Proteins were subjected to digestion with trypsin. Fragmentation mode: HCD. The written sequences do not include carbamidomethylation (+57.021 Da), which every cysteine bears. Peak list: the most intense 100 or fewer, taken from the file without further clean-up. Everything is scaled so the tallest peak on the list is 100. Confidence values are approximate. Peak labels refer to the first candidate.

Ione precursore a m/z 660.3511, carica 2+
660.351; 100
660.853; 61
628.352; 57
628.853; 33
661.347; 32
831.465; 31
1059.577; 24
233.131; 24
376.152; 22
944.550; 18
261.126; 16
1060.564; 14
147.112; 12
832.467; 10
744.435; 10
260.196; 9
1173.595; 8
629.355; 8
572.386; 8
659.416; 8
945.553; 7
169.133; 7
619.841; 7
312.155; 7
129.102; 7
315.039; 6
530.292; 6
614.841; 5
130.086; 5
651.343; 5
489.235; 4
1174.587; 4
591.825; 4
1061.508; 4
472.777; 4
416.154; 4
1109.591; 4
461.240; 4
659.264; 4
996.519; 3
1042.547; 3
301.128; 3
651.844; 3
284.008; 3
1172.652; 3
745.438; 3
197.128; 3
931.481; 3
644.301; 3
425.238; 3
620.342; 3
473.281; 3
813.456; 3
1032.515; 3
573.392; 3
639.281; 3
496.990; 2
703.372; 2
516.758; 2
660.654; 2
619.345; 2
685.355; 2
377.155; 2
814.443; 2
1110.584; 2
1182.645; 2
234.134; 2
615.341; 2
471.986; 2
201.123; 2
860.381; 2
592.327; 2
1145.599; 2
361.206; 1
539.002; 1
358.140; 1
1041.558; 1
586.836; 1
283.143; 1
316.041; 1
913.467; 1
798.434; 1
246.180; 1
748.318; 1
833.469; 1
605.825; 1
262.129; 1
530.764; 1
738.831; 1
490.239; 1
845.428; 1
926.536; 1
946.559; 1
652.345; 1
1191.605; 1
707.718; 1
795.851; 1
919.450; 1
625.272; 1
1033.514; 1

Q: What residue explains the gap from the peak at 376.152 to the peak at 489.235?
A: gap=113.083; residue=leucine or isoleucine (L/I); residue mass=113.084

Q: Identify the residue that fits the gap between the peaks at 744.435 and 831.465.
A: Gap: 87.030 | Match: serine (S) | Residue mass: 87.032

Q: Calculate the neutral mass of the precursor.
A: Take the m/z, subtract 1.00728, multiply what remains by 2, and you get 1318.688 Da.

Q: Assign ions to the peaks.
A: y1 +K (147.112), y2 +L (260.196), y5 +RGV (572.386), y7 +GD (744.435), y8 +S (831.465), y9 +I (944.550), y9 2+ (472.777), y10 +D (1059.577), y10 2+ (530.292), y11 +L (1172.652), y11 2+ (586.836), b2 +M(ox)L (261.126), b3 +D (376.152), b4 +I (489.235), b7 +SGD (748.318), b11 (1173.595), y1-H2O (129.102), y1-NH3 (130.086), y8-H2O (813.456), y8-NH3 (814.443), y9-H2O (926.536), y10-H2O (1041.558), y10-NH3 (1042.547), b2-CH4SO (197.128), b3-CH4SO (312.155), b3-H2O (358.140), b4-CH4SO (425.238), b11-CH4SO (1109.591), a2 (233.131), a4 (461.240), a11 (1145.599), parent-CH4SO 2+ (628.352), parent-H2O 2+ (651.343), parent 2+ (660.351), internal IS (201.123), a2 isotope (234.134), b2 isotope (262.129), b3 isotope (377.155), y9 2+ isotope (473.281), b4 isotope (490.239), y5 isotope (573.392), parent-CH4SO 2+ isotope (628.853), parent-CH4SO 2+ 2nd isotope (629.355), parent-H2O 2+ isotope (651.844), parent-H2O 2+ 2nd isotope (652.345), parent 2+ isotope (660.853), y7 isotope (745.438), y8 isotope (832.467), y8 2nd isotope (833.469), y9 isotope (945.553), y9 2nd isotope (946.559)

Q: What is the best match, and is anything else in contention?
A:
  M(ox)LDISGDRGVLK - almost certain